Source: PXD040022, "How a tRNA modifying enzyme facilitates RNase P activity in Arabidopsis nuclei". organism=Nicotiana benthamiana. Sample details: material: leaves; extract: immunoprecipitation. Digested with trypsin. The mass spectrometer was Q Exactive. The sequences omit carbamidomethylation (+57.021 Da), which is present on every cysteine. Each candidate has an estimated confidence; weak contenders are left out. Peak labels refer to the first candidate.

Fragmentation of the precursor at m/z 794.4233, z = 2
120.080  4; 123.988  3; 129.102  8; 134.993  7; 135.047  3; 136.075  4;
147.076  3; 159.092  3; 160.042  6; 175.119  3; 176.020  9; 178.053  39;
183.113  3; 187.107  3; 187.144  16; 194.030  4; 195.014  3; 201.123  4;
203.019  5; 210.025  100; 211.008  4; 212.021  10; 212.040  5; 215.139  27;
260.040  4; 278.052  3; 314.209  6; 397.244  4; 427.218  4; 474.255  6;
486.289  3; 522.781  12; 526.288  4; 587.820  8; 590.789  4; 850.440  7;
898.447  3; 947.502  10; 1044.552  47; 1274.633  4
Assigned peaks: 850.440 is y7, 947.502 is y8 +P, 474.255 is y8²⁺, 1044.552 is y9 +P, 522.781 is y9²⁺, 1274.633 is y11 +TE, 215.139 is b2 +TL, 314.209 is b3 +V, 129.102 is y1-H2O, 397.244 is b4-H2O, 526.288 is b5-H2O, 187.144 is a2, 427.218 is internal VTEP, 120.080 is Imm-F
Leading candidate: TLVTEPPPVFTCVK (confidence 90%)
PTMs: only the fixed ones; Precursor error: -3.6 ppm; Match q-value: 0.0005; Observed mass: 1586.832 Da